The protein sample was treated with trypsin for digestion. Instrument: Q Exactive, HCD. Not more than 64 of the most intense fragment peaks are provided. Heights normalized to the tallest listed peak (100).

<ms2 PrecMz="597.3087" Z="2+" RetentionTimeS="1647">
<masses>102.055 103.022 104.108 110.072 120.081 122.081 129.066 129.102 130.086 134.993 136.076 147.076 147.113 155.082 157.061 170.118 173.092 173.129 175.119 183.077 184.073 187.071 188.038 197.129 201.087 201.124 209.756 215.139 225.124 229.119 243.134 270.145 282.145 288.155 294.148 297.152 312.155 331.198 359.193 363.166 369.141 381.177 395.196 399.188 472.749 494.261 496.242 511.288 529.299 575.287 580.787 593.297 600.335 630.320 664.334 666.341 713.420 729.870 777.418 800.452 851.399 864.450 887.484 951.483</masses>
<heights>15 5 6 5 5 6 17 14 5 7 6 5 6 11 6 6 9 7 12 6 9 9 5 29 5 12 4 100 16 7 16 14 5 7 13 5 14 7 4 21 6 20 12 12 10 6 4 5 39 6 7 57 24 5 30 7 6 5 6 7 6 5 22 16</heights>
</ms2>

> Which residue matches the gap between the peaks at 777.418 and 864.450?
The step is 87.032; serine (S) has residue mass 87.032 and matches it.

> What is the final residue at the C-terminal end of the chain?
Residue: lysine (K).

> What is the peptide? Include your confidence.
EISSLAPTTM(ox)K [almost certain, 99%]

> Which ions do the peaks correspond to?
147.113 = y1, 294.148 = y2, 395.196 = y3, 496.242 = y4, 593.297 = y5, 297.152 = y5^2+, 664.334 = y6, 777.418 = y7, 864.450 = y8, 951.483 = y9, 243.134 = b2, 129.102 = y1-H2O, 130.086 = y1-NH3, 331.198 = y3-CH4SO, 529.299 = y5-CH4SO, 575.287 = y5-H2O, 600.335 = y6-CH4SO, 713.420 = y7-CH4SO, 800.452 = y8-CH4SO, 887.484 = y9-CH4SO, 225.124 = b2-H2O, 312.155 = b3-H2O, 399.188 = b4-H2O, 102.055 = a1, 215.139 = a2, 173.129 = internal IS-CO, 201.124 = internal IS, 270.145 = internal APT, 288.155 = internal ISS, 359.193 = internal SSLA

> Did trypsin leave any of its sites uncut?
Zero.

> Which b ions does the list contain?
b2.